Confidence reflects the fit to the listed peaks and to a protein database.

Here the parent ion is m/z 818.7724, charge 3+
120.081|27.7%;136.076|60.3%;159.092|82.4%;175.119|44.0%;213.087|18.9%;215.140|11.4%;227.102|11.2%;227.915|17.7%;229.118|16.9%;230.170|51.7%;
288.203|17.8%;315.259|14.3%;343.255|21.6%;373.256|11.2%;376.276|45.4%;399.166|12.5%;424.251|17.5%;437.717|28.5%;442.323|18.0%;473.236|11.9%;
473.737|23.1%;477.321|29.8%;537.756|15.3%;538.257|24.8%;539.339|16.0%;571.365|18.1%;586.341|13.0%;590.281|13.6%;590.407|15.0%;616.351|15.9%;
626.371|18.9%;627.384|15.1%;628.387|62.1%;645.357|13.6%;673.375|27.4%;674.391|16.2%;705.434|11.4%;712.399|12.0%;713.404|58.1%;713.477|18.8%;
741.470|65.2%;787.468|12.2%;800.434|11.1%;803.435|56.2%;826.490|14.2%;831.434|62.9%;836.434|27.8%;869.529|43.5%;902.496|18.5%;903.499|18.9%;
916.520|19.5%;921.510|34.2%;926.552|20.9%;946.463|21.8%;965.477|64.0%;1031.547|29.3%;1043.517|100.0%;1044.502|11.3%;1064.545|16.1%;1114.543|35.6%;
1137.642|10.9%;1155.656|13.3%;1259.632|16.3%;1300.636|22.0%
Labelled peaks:
965.477 b7
136.076 immonium Y
230.170 whole tag
376.276 y1
921.510 y6
477.321 y2
836.434 b6
673.375 b5
343.255 b1
903.499 y6-H2O
1064.545 b8
616.351 b4
590.407 y3
315.259 a1
705.434 y4
Best candidate: (tmt)-ISADGYEVENLISEDLTK(tmt) (confident, 99%)
PTMs: a TMT 6/10/11-plex tag on the N-terminus and a TMT 6/10/11-plex tag on K18 | Matched intensity: 26%

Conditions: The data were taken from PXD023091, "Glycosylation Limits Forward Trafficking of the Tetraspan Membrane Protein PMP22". The sample was sourced from Homo sapiens. Recorded for this sample: strain: HEK293; material: cell lysate; treatment: anti-myc co-immunoprecipitation (PMP22 bait); extract: anti-myc immunoprecipitate; method: TMT 6-plex, MudPIT LC-MS/MS. Proteins were digested with trypsin. Peptides were fragmented with HCD.